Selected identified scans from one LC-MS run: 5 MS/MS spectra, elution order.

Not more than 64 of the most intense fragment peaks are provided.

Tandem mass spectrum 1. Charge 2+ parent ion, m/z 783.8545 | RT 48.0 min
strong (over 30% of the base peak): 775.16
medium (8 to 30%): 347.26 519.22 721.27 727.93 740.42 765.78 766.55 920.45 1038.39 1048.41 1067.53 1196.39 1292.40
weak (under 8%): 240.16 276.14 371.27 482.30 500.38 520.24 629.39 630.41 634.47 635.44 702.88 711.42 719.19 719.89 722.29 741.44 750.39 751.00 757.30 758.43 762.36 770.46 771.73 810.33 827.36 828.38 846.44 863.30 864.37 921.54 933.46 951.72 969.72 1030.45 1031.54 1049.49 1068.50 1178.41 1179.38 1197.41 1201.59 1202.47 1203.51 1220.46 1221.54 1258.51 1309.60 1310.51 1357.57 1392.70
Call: EKIEFGAASDGDGDR (confidence 0.99)
Mods: none; Share of listed intensity explained: 70%; Bonds covered: 10 of 14
Assignments: y3 (347.26) | y5 (519.22) | y7 (721.27) | y9 (863.30) | y10 (920.45) | y11 (1067.53) | y12 (1196.39) | y13 (1309.60) | b3 (371.27) | b8 (846.44) | b9 (933.46) | b10 (1048.41) | b12 (1220.46) | b14 (1392.70) | y12-18 (1178.41) | y12-17 (1179.38) | y13-17 (1292.40) | b2-18 (240.16) | b4-18 (482.30) | b5-18 (629.39) | b7-18 (757.30) | b10-18 (1030.45) | b12-18 (1202.47) | precursor-18^2 (775.16) | y5 iso1 (520.24) | y7 iso1 (722.29) | y9 iso1 (864.37) | y10 iso1 (921.54) | y11 iso1 (1068.50) | y12 iso1 (1197.41) | b12 iso1 (1221.54) | y13 iso1 (1310.51)

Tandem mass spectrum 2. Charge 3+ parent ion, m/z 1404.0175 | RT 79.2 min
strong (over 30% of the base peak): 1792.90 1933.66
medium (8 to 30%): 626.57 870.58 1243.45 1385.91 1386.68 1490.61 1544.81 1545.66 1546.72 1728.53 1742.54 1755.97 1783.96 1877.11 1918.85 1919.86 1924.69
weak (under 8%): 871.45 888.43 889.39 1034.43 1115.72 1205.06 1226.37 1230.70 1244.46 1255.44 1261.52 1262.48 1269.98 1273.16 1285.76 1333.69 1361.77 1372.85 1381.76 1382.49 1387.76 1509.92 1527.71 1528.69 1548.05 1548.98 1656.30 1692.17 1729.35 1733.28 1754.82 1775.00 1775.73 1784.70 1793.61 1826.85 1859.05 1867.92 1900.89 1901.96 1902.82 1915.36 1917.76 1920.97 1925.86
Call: SAIESAPVPPSEQVKEETEVAETEQSNIDESATTPAIPTK (confidence 0.90)
Mods: none; Share of listed intensity explained: 55%; Bonds covered: 11 of 39
Assignments: y6 (626.57) | y11 (1115.72) | y12 (1230.70) | y15 (1544.81) | y18 (1902.82) | y32^2 (1728.53) | b23^2 (1205.06) | b25^2 (1333.69) | b28^2 (1490.61) | b31^2 (1656.30) | b33^2 (1742.54) | b34^2 (1792.90) | b36^2 (1877.11) | b37^2 (1933.66) | y15-17 (1527.71) | b36-18^2 (1867.92) | b37-18^2 (1924.69) | b34-18^2 or y17-18 (1783.96) | y15-17 iso1 (1528.69) | y15 iso1 (1545.66)

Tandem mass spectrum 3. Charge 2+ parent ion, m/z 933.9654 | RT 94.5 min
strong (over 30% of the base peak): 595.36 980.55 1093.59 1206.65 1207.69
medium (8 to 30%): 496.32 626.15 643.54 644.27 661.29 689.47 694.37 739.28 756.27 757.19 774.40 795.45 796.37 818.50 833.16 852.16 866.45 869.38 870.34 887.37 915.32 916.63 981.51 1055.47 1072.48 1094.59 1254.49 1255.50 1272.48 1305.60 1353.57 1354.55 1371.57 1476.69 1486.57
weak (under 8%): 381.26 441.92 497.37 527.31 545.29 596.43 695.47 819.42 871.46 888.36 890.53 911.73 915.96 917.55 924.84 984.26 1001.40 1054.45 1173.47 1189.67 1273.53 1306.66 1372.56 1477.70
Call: SDGMGNVLLNATVVDSFK (confidence 0.99)
Mods: none; Share of listed intensity explained: 80%; Bonds covered: 13 of 17
Assignments: y3 (381.26) | y4 (496.32) | y5 (595.36) | y6 (694.37) | y7 (795.45) | y8 (866.45) | y9 (980.55) | y10 (1093.59) | y11 (1206.65) | y12 (1305.60) | y14 (1476.69) | y16^2 (833.16) | y17^2 (890.53) | b7 (661.29) | b8 (774.40) | b9 (887.37) | b10 (1001.40) | b11 (1072.48) | b12 (1173.47) | b13 (1272.48) | b14 (1371.57) | b15 (1486.57) | y11-17 (1189.67) | b6-17 (545.29) | b7-17 (644.27) | b8-18 (756.27) | b8-17 (757.19) | b9-18 (869.38) | b9-17 (870.34) | b11-18 (1054.45) | b11-17 (1055.47) | y4 iso1 (497.37) | y5 iso1 (596.43) | y6 iso1 (695.47) | y7 iso1 (796.37) | b9-17 iso1 (871.46) | b9 iso1 (888.36) | y9 iso1 (981.51) | y10 iso1 (1094.59) | y11 iso1 (1207.69) | b13 iso1 (1273.53) | y12 iso1 (1306.66) | b14 iso1 (1372.56) | y14 iso1 (1477.70)

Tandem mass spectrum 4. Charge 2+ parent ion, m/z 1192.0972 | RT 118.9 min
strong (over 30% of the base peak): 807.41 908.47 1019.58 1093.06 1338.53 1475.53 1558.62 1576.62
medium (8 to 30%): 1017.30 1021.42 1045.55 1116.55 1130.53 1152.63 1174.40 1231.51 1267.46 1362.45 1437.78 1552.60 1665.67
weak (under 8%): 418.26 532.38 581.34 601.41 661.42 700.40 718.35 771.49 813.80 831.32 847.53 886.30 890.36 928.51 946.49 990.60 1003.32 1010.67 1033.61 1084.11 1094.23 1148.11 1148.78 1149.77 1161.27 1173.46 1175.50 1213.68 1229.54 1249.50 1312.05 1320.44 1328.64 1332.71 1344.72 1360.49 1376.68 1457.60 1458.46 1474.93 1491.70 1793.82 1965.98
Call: VVFPFQLDVADMLTPEYAAEK (confidence 0.99)
Mods: none; Share of listed intensity explained: 87%; Bonds covered: 14 of 20
Assignments: y4 (418.26) | y5 (581.34) | y7 (807.41) | y8 (908.47) | y9 (1021.42) | y10 (1152.63) | y11 (1267.46) | y12 (1338.53) | y13 (1437.78) | y14 (1552.60) | y15 (1665.67) | y16 (1793.82) | y18^2 (1019.58) | y19^2 (1093.06) | b6 (718.35) | b7 (831.32) | b8 (946.49) | b9 (1045.55) | b10 (1116.55) | b11 (1231.51) | b12 (1362.45) | b13 (1475.53) | b14 (1576.62) | b17 (1965.98) | y8-18 (890.36) | y9-18 (1003.32) | y11-18 (1249.50) | y12-18 (1320.44) | b6-18 (700.40) | b8-18 (928.51) | b11-18 (1213.68) | b12-18 (1344.72) | b13-18 (1457.60) | b14-18 (1558.62) | a9 (1017.30) | b13-18 iso1 (1458.46)

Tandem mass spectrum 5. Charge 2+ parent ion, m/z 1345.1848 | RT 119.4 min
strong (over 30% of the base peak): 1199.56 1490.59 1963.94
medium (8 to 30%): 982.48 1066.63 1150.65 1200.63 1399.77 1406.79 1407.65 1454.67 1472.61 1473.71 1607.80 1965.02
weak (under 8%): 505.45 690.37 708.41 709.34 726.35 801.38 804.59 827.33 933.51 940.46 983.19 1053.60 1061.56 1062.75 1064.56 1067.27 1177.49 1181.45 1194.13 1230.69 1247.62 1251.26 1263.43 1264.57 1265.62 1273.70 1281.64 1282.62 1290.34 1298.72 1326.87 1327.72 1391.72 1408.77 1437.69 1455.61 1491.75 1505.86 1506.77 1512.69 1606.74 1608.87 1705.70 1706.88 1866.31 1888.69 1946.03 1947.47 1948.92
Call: STNSPAPAPPQELTVPWDDIEALLK (confidence 0.90)
Mods: none; Share of listed intensity explained: 72%; Bonds covered: 10 of 24
Assignments: y7 (801.38) | y10 (1199.56) | y11 (1298.72) | y12 (1399.77) | y13 (1512.69) | y17 (1963.94) | y17^2 (982.48) | y19^2 (1066.63) | y21^2 (1150.65) | y22^2 (1194.13) | y23^2 (1251.26) | b8 (726.35) | b12 (1177.49) | b14 (1391.72) | b15 (1490.59) | b18 (1888.69) | y10-18 (1181.45) | y11-17 (1281.64) | y17-18 (1946.03) | b8-18 (708.41) | b15-18 (1472.61) | b15-17 (1473.71) | y10 iso1 (1200.63) | y11-17 iso1 (1282.62) | b15 iso1 (1491.75) | y17 iso1 (1965.02)

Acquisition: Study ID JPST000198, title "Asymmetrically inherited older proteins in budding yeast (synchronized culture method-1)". The biological material was derived from Saccharomyces cerevisiae. Experimental condition: material: daughter cells; treatment: alpha-factor synchronization; time: one cell cycle after G1 release; fraction: fraction 2. Digestion of the proteins employed trypsin. Mass spectrometer: LTQ Orbitrap. The fragment scans are low resolution (about ±0.5 m/z).